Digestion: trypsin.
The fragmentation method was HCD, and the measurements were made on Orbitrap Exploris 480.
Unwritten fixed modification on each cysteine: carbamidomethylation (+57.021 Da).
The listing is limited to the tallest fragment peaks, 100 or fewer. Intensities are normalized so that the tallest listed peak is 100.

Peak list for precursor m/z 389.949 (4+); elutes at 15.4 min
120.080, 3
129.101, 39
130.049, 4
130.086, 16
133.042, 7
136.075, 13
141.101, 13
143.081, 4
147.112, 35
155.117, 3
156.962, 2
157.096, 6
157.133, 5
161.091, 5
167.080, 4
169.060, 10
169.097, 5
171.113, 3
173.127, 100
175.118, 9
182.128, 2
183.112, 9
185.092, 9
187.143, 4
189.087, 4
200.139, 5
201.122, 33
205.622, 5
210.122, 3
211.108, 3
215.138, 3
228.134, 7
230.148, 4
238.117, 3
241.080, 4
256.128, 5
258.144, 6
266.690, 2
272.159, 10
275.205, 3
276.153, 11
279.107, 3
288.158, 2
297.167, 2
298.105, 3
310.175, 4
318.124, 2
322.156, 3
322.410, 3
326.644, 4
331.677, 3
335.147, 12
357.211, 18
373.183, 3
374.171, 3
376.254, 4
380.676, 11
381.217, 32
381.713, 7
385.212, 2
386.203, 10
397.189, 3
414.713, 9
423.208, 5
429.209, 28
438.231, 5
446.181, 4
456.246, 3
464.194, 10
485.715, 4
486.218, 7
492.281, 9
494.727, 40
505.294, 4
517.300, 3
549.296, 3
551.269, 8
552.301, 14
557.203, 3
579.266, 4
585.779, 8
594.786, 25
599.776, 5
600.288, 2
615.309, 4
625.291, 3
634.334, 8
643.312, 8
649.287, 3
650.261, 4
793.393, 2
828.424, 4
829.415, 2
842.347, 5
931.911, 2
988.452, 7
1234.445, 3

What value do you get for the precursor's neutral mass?
M = (m/z − 1.00728) × 4 = 1555.767 Da.

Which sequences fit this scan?
SLAPSICGHEETKK 99%

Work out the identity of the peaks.
129.101 y1-H2O | 130.086 y1-NH3 | 133.042 imm(C(cam)) | 141.101 int AP-CO | 147.112 y1 | 157.096 int PS-CO | 167.080 int PS-H2O | 169.097 int AP | 173.127 a2 | 183.112 b2-H2O | 185.092 int PS | 201.122 b2 | 230.148 int TK | 238.117 int APS-H2O | 256.128 int APS | 272.159 b3 | 275.205 y2 | 376.254 y3 | 386.203 y6^2 | 414.713 y7^2 | 429.209 y11^3 | 438.231 b5-H2O | 456.246 b5 | 486.218 y8-NH3^2 | 494.727 y8^2 | 505.294 y4 | 551.269 y9^2 | 585.779 y10-H2O^2 | 594.786 y10^2 | 634.334 y5 | 643.312 y11^2 | 828.424 y7 | 988.452 y8

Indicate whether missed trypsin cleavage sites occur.
Cleavage was missed after K13, for a total of 1.

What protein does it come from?
DNA replication licensing factor MCM3 (mcm-3, Q9XVR7), residues 305 to 318.

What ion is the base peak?
Peak at m/z 173.127, assigned a2: the first 2 residues (SL), charge 1+, minus CO.

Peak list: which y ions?
y1, y2, y3, y4, y5, y6, y7, y8, y9, y10 and y11.